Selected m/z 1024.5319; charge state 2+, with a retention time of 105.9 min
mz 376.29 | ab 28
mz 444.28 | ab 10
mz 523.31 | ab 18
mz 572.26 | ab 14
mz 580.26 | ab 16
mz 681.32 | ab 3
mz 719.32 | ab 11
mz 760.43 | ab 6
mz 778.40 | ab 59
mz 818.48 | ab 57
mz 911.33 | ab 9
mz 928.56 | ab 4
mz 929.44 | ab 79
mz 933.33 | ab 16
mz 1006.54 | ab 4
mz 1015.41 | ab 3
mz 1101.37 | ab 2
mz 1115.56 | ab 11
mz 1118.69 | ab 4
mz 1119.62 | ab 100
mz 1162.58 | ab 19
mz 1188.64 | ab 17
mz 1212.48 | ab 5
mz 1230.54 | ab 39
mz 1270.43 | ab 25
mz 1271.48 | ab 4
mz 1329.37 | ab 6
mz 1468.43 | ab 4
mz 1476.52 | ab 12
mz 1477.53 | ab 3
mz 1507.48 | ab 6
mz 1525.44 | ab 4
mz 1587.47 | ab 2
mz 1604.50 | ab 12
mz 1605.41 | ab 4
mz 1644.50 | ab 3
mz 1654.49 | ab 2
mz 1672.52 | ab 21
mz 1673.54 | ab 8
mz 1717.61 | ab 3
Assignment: [+229.1629]-TIQFVDWC[+47.9847]PTGFK[+229.1629] (very likely)
Chemical formula: C89[13C]8H144N18[15N]2O26S
Calculated monoisotopic mass: 2047.0490 Da
Error: +0.1 ppm
Share of listed intensity explained: 92%
Backbone bonds with an ion: 12 of 12
Peak assignments: 376.29: y1, 523.31: y2, 580.26: y3, 681.32: y4, 778.40: y5, 929.44: y6, 1115.56: y7, 1230.54: y8, 1329.37: y9, 1476.52: y10, 1604.50: y11, 1717.61: y12, 444.28: b2, 572.26: b3, 719.32: b4, 818.48: b5, 933.33: b6, 1119.62: b7, 1270.43: b8, 1468.43: b10, 1525.44: b11, 1672.52: b12, 760.43: y5-H2O, 911.33: y6-H2O, 1212.48: y8-H2O, 1587.47: y11-NH3, 1101.37: b7-H2O, 1507.48: b11-H2O, 1015.41: precursor-H2O++, 1271.48: b8 iso1, 1477.53: y10 iso1, 1605.41: y11 iso1, 1673.54: b12 iso1

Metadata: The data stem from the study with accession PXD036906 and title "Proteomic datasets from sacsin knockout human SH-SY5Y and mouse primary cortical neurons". Sample: Mus musculus. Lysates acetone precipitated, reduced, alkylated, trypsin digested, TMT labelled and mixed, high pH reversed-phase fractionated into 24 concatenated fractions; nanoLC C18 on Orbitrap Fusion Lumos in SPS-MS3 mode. For digestion, trypsin was used. Fragmentation type: CID. Expect fragment mass errors of up to 0.5 m/z.